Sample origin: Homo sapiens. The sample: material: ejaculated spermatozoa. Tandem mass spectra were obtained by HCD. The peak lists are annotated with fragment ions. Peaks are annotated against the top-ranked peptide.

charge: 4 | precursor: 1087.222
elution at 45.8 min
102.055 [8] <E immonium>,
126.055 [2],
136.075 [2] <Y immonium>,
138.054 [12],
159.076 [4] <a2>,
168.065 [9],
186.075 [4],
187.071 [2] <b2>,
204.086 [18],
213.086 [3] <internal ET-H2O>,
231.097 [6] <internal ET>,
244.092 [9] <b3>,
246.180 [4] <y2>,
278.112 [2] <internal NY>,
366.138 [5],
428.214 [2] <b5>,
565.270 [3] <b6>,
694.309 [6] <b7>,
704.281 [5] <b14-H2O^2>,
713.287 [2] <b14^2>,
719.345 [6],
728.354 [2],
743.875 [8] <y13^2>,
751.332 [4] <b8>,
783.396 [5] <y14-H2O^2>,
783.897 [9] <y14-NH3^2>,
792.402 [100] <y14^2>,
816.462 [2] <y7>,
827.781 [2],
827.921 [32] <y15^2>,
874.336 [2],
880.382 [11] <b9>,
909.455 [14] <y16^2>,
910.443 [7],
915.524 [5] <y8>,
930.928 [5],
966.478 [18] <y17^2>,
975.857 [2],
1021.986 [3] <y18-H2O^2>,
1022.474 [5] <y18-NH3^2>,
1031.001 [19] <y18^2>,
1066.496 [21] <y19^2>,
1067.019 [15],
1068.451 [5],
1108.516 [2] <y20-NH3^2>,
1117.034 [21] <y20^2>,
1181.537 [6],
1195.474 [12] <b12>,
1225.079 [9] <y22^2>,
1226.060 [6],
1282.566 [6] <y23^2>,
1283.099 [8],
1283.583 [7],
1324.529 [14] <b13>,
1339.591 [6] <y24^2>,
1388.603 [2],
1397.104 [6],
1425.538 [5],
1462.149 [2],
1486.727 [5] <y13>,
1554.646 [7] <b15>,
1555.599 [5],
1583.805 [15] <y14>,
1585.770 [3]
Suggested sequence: DAGLAHEGEGEEETENNDSETAENYAPPETEDVSNRNVVK, probability 99%
Molecular formula: C176H269N51O78
Calculated mass: 4344.8650 Da
Bond coverage: 25 of 39
Observed mass: 4344.859 Da
Order not fixed by the main ion series: D1-A2, L4-A5, G10-E12, S19-E20, P28-D32, S34-V38, V39-K40